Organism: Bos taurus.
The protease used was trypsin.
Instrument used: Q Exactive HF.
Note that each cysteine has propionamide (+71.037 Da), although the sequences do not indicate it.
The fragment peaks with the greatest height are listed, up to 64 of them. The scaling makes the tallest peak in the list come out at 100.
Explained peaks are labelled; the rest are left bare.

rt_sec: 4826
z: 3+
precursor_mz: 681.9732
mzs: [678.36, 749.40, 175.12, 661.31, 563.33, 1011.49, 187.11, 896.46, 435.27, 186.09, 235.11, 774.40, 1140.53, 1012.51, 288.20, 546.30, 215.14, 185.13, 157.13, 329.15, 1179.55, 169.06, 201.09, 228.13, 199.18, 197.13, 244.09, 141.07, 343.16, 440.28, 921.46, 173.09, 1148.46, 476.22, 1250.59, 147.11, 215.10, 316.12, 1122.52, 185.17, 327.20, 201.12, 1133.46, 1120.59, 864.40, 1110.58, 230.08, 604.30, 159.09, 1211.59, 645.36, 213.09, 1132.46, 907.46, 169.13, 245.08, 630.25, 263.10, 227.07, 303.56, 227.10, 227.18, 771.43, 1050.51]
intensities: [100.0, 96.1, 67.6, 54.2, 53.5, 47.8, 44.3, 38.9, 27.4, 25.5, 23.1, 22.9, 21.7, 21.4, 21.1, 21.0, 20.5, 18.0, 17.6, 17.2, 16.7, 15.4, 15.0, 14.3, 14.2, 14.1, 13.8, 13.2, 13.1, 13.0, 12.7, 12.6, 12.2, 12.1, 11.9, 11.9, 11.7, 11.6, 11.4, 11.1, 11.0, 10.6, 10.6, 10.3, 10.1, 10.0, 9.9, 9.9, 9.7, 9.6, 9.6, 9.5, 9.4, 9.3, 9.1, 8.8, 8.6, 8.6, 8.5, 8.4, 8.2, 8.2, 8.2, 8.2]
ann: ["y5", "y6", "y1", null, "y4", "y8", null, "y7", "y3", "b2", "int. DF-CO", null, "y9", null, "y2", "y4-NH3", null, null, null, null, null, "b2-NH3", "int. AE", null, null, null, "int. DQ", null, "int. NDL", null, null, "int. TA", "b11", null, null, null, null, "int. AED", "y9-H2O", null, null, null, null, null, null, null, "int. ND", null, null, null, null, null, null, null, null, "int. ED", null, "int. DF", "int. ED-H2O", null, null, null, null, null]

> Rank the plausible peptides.
GQNDLM[Oxidation]GTAEDFADQFLR (99%)